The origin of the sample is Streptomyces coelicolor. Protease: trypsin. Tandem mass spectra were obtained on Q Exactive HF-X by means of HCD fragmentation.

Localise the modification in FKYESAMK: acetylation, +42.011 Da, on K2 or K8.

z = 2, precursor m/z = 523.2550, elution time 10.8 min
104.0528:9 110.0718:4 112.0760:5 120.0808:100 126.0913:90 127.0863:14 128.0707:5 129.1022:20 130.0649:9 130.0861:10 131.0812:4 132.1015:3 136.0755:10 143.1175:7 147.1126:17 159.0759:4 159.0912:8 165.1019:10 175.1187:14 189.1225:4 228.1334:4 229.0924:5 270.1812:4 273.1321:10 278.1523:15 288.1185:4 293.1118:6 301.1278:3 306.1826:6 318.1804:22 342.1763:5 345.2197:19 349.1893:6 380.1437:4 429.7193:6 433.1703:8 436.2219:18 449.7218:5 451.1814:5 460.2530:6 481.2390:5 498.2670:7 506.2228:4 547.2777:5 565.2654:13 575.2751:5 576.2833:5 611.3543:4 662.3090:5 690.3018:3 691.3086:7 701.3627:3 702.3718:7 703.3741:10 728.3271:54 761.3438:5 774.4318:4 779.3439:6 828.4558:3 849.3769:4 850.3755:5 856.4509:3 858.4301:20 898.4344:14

The peptide is FK(ac)YESAMK, with the modification on K2. Modification at K2 explains b2 at 318.1804, y4 at 436.2219 and y6 at 728.3271; modification at K8 does not.

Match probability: 99%
Fragment assignments:
120.0808  Imm-F
126.0913  Imm-K(ac)-NH3
728.3271  y6
318.1804  b2
129.1022  y1-H2O
436.2219  y4
147.1126  y1
278.1523  y2
898.4344  y7
565.2654  y5
130.0861  y1-NH3
136.0755  Imm-Y
104.0528  Imm-M
143.1175  Imm-K(ac)
293.1118  internal-YE
349.1893  y3
451.1814  internal-YESA
449.7218  y7^2+
481.2390  b3
131.0812  internal-SA-CO
288.1185  internal-ESA
380.1437  internal-YES
159.0759  internal-SA